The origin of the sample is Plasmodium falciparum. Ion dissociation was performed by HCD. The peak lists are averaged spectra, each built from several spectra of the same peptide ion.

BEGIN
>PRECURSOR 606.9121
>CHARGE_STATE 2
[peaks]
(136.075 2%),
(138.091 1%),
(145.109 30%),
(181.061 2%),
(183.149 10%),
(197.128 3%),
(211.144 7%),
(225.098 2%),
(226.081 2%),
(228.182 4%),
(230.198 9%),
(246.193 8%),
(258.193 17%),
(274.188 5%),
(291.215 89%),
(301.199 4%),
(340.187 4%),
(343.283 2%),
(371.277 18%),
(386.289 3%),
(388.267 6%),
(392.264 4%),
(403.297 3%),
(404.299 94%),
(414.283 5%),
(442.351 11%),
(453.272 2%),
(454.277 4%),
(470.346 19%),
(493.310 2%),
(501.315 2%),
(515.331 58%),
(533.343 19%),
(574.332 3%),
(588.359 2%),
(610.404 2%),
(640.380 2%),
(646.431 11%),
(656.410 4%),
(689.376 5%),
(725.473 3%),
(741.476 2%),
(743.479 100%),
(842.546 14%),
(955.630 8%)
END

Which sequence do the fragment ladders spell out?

The precursor has m/z 606.9121 and charge 2+, which gives a neutral mass of 1211.810 Da.

From a start of water plus a proton (19.018), the y ions read from the C-terminal end:
y1 291.215: +272.197 = K(+144.10)
y2 404.299: +113.084 = L/I
y3 533.343: +129.044 = E
y4 646.431: +113.088 = L/I
y5 743.479: +97.048 = P
y6 842.546: +99.067 = V
y7 955.630: +113.084 = L/I
End of the y ladder to MH+: 257.19 = L/I with the terminal +144.10

The b series goes from the N-terminus, and its starting value is a proton (1.007):
b1 258.193: +257.186 = L/I with the terminal +144.10
b2 371.277: +113.084 = L/I
b3 470.346: +99.069 = V

The peptide comes out as (itraq4)-IIVPIEIK(itraq4), calculated mass 1211.810 Da. The ladders do not distinguish L from I.

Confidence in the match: 99%
Marked peaks: y1 (291.22), y2 (404.30), y3 (533.34), y4 (646.43), y5 (743.48), y6 (842.55), y7 (955.63), b1 (258.19), b2 (371.28), b3 (470.35), y1-NH3 (274.19), y2-H2O (386.29), y3-H2O (515.33), y5-H2O (725.47), a1 (230.20), a2 (343.28), a3 (442.35), PI-CO internal (183.15), VP internal (197.13), PI internal (211.14), PIE internal (340.19), PIEI internal (453.27), whole tag (145.11)